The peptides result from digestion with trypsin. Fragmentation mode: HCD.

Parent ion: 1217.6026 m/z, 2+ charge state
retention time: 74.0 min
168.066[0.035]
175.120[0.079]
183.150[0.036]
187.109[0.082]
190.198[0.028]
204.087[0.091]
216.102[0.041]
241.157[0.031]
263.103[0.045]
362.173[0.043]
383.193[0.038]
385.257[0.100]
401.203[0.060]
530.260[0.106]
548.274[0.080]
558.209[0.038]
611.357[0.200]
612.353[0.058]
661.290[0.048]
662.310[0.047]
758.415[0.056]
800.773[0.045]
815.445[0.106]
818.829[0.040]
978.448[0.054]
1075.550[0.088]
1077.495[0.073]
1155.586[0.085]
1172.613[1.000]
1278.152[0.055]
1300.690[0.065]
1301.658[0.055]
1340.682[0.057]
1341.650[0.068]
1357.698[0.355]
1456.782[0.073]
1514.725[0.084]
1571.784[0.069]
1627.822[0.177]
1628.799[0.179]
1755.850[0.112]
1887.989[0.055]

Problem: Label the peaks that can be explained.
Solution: y(1) +R (175.120), y(3) +PL (385.257), y(5) +PE (611.357), y(6) +F (758.415), y(7) +G (815.445), y(9) +PY (1075.550), y(10) +P (1172.613), y(11) +Q (1300.690), y(12) +G (1357.698), y(13) +V (1456.782), y(15) +GN (1627.822), y(16) +Q (1755.850), b(2) +SV (187.109), b(4) +VD (401.203), b(5) +F (548.274), b(9) (978.448), b(10) +V (1077.495), y(10)-17 (1155.586), y(12)-17 (1340.682), b(4)-18 (383.193), b(5)-18 (530.260), b(6)-18 (661.290), b(13)-18 (1341.650), int. DF (263.103), int. VDF (362.173)

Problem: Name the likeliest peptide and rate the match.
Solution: SVVDFMQGNVGQPPYGFPEPLR (prob. 99%)